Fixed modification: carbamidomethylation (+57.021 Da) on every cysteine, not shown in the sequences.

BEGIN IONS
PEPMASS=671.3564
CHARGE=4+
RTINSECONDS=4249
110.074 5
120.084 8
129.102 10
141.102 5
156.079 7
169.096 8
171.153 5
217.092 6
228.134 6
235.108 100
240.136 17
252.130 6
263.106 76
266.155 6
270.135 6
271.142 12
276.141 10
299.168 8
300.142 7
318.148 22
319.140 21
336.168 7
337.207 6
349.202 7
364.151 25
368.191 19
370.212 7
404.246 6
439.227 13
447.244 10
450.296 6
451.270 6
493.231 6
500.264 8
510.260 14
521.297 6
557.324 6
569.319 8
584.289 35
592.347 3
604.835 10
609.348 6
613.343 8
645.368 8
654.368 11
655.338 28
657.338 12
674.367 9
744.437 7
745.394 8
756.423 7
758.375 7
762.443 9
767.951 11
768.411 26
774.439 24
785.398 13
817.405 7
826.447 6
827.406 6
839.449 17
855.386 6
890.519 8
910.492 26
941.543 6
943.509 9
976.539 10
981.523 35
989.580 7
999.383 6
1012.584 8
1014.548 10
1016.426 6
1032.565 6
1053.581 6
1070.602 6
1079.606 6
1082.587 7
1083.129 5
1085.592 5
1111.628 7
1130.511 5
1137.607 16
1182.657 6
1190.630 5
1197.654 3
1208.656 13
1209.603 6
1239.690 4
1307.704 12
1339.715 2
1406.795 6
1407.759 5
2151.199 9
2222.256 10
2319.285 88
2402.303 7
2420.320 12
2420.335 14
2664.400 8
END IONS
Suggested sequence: DFTPAAQAAFQKVVAGVAAALAHKYH
Estimated confidence: near certain, 99%
Lower-ranked matches: none
Molecular formula: C124H188N34O33; Calculated mass: 2681.4078 Da; Precursor mass error: -4.2 ppm; Share of listed intensity explained: 64%; Bond coverage: 19 of 25; Precursor neutral mass: 2681.396 Da; Residues whose order the peaks leave open: D1-F2, A6-Q7, A8-Q11, G16-V17
Assignments: 120.084 F immonium; 141.102 int(PA-CO); 156.079 y1; 169.096 int(PA); 228.134 int(VAG); 235.108 a2; 240.136 int(PAA); 263.106 b2; 271.142 int(AAQ); 299.168 int(AGVA); 319.140 y2; 336.168 a3; 364.151 b3; 368.191 int(PAAQ); 439.227 int(PAAQA); 447.244 y3; 500.264 int(AHKY); 569.319 y11++; 584.289 y4; 604.835 y12++; 654.368 y13++; 655.338 y5; 767.951 y15++; 768.411 y6; 839.449 y7; 855.386 b9-H2O; 910.492 y8; 976.539 y19++; 981.523 y9; 1014.548 b21++; 1111.628 y22++; 1130.511 b11-H2O; 1137.607 y11; 1182.657 b24++; 1208.656 y12; 1307.704 y13; 1406.795 y14; 2151.199 y21; 2222.256 y22; 2319.285 y23; 2402.303 y24-H2O; 2420.320 y24

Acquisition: Proteins were digested with trypsin.